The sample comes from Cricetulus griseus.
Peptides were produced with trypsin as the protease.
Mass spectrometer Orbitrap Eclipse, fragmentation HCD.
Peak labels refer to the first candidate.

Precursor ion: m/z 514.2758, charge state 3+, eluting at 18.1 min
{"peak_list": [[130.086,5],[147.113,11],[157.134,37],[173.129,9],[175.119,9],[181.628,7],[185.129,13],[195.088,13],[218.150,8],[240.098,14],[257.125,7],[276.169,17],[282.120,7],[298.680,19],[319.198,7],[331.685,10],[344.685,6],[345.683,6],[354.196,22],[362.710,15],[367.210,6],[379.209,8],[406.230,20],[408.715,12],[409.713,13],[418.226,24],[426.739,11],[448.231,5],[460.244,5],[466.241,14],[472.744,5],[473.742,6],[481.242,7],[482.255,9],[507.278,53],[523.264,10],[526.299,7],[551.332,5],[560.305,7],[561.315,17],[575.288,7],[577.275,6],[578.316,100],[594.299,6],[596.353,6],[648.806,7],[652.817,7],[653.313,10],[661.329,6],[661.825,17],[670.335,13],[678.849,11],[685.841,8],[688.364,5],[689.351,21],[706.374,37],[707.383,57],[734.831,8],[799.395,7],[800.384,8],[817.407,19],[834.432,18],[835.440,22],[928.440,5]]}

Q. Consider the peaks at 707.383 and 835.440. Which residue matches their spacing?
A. The spacing comes out at 128.057. That corresponds to glutamine (Q), residue mass 128.059.

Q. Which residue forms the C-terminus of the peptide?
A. K (lysine).

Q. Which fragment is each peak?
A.
y(1)+ 147.11
y(2)+ 218.15
y(3)+ 319.20
y(4)+ 406.23
y(5)+ 507.28
y(6)+ 578.32
y(7)+ 706.37
y(8)+ 834.43
y(13)++ 678.85
b(2)+ 185.13
b(4)+ 379.21
b(5)+ 466.24
b(7)+ 707.38
b(7)++ 354.20
b(8)+ 835.44
b(8)++ 418.23
b(9)++ 482.26
y(1)-NH3+ 130.09
y(6)-H2O+ 560.31
y(7)-H2O+ 688.36
y(7)-NH3+ 689.35
y(7)-H2O++ 344.69
y(8)-NH3+ 817.41
y(8)-H2O++ 408.72
y(9)-H2O++ 472.74
y(13)-NH3++ 670.34
b(5)-H2O+ 448.23
b(6)-H2O+ 561.32
b(7)-NH3++ 345.68
b(8)-NH3++ 409.71
b(9)-NH3++ 473.74
a(2)+ 157.13
GH internal 195.09
QQ internal 257.13
GHS internal 282.12

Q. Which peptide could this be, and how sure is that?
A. ALGHSIQQQATSTAK
Match confidence: 99%
Runners-up: none

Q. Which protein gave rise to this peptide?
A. Mitochondrial potassium channel isoform X1 (Ccdc51, A0A9J7FZA2), residues 69 to 83.

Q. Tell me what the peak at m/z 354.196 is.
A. At m/z 354.196: b(7)++, corresponding to the first 7 residues (ALGHSIQ), charge 2+.

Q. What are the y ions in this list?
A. y1, y2, y3, y4, y5, y6, y7, y8 and y13.